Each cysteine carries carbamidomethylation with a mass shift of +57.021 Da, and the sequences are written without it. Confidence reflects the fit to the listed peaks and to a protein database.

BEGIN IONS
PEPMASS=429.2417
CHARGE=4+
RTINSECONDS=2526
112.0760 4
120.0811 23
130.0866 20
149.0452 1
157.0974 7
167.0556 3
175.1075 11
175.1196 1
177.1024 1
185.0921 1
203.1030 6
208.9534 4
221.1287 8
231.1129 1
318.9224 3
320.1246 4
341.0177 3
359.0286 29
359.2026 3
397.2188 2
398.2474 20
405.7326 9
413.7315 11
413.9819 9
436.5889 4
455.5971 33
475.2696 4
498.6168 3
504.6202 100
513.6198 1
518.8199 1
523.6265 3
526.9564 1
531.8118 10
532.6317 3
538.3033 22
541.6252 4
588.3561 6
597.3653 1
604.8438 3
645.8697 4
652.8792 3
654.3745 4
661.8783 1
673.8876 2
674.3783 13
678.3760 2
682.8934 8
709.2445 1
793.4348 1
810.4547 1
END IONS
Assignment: TTFGDLLRPPTRPSR - 99%
Mods: none
Chemical formula: C75H124N24O22
Calculated monoisotopic mass: 1712.9322 Da
Share of listed intensity explained: 69%
Cleavages seen: 8 of 14
Organism: Homo sapiens
Order taken from the database: L6-R8, P9-R12, P13-S14
Ions assigned:
m/z 120.0811: imm F
m/z 175.1075: a2
m/z 175.1196: y1
m/z 185.0921: b2-H2O
m/z 203.1030: b2
m/z 320.1246: internal-FGD
m/z 359.2026: y3
m/z 397.2188: y7-NH3²⁺
m/z 398.2474: y10³⁺
m/z 405.7326: y7²⁺
m/z 436.5889: y11³⁺
m/z 455.5971: y12³⁺
m/z 475.2696: y8-NH3²⁺
m/z 504.6202: y13³⁺
m/z 531.8118: y9-NH3²⁺
m/z 538.3033: y14³⁺
m/z 588.3561: y10-NH3²⁺
m/z 645.8697: y11-NH3²⁺
m/z 654.3745: y11²⁺
m/z 673.8876: y12-H2O²⁺
m/z 674.3783: y12-NH3²⁺
m/z 678.3760: b12²⁺
m/z 682.8934: y12²⁺
m/z 793.4348: y7-NH3
m/z 810.4547: y7

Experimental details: Material from Homo sapiens was analysed. Digestion was done with trypsin. The spectra were recorded with HCD fragmentation.